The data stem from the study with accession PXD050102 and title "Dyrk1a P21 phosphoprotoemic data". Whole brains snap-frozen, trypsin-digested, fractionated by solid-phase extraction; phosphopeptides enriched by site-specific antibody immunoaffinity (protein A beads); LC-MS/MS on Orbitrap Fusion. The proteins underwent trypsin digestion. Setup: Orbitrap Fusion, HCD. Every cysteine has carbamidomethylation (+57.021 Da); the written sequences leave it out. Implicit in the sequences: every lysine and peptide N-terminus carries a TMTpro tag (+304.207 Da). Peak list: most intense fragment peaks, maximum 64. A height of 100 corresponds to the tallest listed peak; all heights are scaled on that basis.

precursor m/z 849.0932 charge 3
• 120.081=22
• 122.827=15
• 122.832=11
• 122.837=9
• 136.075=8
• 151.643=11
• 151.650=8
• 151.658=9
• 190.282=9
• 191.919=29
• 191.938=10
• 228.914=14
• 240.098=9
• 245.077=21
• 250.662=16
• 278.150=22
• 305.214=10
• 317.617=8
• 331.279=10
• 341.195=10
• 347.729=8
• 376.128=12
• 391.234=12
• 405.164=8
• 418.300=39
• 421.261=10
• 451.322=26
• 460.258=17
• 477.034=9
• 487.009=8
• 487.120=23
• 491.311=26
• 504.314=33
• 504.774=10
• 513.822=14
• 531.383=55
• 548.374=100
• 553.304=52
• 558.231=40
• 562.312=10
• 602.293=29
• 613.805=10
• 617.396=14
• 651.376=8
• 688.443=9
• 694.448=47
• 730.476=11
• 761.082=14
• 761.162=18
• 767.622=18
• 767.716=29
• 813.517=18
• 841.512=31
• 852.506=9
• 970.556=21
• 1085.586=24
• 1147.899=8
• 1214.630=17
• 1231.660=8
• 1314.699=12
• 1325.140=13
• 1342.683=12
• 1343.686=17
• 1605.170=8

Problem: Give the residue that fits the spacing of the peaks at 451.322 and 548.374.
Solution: Subtraction gives 97.052, which matches the residue mass of proline (P) (97.053).

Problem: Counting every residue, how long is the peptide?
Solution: 15 amino acid residues.

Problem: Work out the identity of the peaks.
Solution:
ion	m/z
y1	451.322
y2	548.374
y7 2+	602.293
b1	418.300
b2	531.383
b3	694.448
b4	841.512
b5	970.556
b6	1085.586
b7	1214.630
b8	1342.683
y3-H3PO4	617.396
y4-H3PO4	730.476
y6-H3PO4 2+	504.774
y7-H3PO4 2+	553.304
a4	813.517
a8	1314.699
int. ED	245.077
int. PPT[+79.9663]	376.128
immonium F	120.081
immonium Y	136.075
intact tag	305.214
b8 M+1	1343.686

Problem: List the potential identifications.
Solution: LIYFEDEQPPT[+79.9663]LS[+79.9663]PK
Estimated confidence: 99%

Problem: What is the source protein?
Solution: Isoform 2 of Calcium-activated potassium channel subunit alpha-1 (Kcnma1, Q08460-2), residues 660 to 674; it is shared, with other genes numbering 5.